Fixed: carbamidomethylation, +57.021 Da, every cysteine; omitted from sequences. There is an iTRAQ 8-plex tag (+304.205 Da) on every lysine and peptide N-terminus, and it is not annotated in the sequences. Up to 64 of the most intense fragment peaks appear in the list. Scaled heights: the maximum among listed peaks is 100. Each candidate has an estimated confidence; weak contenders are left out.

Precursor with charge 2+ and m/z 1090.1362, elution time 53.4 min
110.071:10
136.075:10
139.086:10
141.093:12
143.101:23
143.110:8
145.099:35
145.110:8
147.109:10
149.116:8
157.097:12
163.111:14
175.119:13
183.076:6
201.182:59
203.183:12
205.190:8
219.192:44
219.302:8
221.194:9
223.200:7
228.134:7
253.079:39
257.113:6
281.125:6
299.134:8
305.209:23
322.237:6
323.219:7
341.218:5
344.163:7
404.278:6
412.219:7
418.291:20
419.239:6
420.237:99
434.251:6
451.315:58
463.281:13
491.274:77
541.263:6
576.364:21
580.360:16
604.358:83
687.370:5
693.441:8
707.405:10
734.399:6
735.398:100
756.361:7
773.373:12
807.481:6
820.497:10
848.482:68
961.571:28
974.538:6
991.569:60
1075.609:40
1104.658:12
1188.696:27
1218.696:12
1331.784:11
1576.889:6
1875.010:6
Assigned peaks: 228.13 is int(IN) | 281.13 is int(PSN-18) | 299.13 is int(PSN) | 305.21 is whole tag | 341.22 is int(IIN) | 412.22 is int(NLPS) | 420.24 is b1 | 451.32 is y1 | 463.28 is a2 | 491.27 is b2 | 541.26 is int(PSNLE) | 576.36 is a3 | 580.36 is y2 | 604.36 is b3 | 693.44 is y3 | 707.41 is a4 | 735.40 is b4 | 807.48 is y4 | 848.48 is b5 | 961.57 is b6 | 974.54 is y6-17 | 991.57 is y6 | 1075.61 is b7 | 1104.66 is y7 | 1188.70 is b8 | 1218.70 is y8 | 1331.78 is y9
Top candidate: DAIMIINLPSNLEK (very strong)
Precursor error: +1.6 ppm
Intensity explained: 63%
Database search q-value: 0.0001
Species: Penaeus vannamei
Neutral mass: 2178.258 Da
Cleavage: one end was not made by the enzyme
Order not shown by the fragments: P9-S10

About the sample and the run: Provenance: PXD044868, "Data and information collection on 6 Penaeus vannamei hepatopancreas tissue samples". Sample species: Penaeus vannamei. Proteins were proteolysed with trypsin. These spectra were measured on Q Exactive HF.